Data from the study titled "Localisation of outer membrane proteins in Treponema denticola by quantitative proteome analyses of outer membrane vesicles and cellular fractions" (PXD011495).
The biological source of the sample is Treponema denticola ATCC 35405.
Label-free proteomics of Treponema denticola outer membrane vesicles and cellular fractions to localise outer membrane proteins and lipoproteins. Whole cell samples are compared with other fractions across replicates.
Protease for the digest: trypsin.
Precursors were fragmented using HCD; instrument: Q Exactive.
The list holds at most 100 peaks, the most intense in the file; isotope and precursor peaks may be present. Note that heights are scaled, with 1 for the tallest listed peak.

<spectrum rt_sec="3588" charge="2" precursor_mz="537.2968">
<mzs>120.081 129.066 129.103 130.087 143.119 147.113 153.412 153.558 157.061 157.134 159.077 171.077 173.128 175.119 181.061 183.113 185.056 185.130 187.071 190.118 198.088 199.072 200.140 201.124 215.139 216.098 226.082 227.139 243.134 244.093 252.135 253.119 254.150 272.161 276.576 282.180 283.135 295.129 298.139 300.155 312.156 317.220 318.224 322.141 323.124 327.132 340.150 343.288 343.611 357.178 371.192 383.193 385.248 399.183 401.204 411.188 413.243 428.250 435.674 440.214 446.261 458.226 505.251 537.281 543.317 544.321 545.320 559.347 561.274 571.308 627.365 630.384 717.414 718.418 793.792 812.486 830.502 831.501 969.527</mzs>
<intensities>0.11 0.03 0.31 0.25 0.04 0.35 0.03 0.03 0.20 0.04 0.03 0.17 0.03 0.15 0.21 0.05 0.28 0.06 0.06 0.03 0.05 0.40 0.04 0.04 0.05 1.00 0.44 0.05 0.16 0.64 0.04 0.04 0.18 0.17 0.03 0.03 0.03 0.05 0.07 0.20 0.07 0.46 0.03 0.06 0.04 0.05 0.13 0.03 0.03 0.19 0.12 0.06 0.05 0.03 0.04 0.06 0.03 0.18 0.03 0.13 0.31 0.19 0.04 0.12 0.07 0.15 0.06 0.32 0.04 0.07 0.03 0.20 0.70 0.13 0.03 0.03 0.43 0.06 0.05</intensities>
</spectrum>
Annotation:
  129.103 y1-H2O
  130.087 y1-NH3
  147.113 y1
  157.134 AL-CO internal
  159.077 SA internal
  173.128 LS-CO internal
  183.113 LS-H2O internal
  185.130 AL internal
  187.071 EG internal
  201.124 LS internal
  215.139 EL-CO internal
  216.098 a2
  226.082 b2-H2O
  243.134 EL internal
  244.093 b2
  254.150 LSA-H2O internal
  272.161 LSA internal
  300.155 LEG internal
  317.220 y3
  318.224 y3 iso1
  340.150 b3-NH3
  357.178 b3
  371.192 ALEG internal
  385.248 LSAL internal
  401.204 ELSA internal
  413.243 LEGI internal
  428.250 y4-H2O
  446.261 y4
  559.347 y5
  630.384 y6
  717.414 y7
  718.418 y7 iso1
  812.486 y8-H2O
  830.502 y8
  831.501 y8 iso1
Rank 1: NELSALEGIK
Assignment confidence: 99%
Next best: none found
Formula: C46H80N12O17 | Calculated mass: 1072.5764 Da | Matched intensity: 68% | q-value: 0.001 | Protein match: Lipoprotein (TDE_0753, Q73PP4) | Species: Treponema denticola | Measured neutral mass: 1072.579 Da | Order taken from the database: N1-E2, G8-I9